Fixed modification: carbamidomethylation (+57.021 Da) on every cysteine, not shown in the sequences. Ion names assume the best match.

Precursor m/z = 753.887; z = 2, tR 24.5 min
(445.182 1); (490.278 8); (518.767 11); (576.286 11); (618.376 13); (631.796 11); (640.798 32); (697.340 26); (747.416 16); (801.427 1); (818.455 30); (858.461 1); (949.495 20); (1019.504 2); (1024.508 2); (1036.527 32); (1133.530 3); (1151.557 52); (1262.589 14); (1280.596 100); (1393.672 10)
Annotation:
mz,ion
490.278,y4
518.767,y9 2+
576.286,y10 2+
618.376,y5
631.796,y11-H2O 2+
640.798,y11 2+
697.340,y12 2+
747.416,y6
801.427,y7-NH3
818.455,y7
949.495,y8
1019.504,y9-NH3
1036.527,y9
1133.530,y10-H2O
1151.557,y10
1262.589,y11-H2O
1280.596,y11
1393.672,y12
ID: LLEDSMAEKMLAR (confident)
PTMs: none; Elemental formula: C63H111N17O21S2; Calculated monoisotopic mass: 1505.7582 Da; Matched intensity: 99%; Bonds covered: 9 of 12; Neutral mass: 1505.759 Da

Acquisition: Organism(s): Arabidopsis thaliana. Experimental condition: material: rosette leaf, StrepTactin affinity eluate. For digestion, trypsin was used. Spectra were acquired on Q Exactive.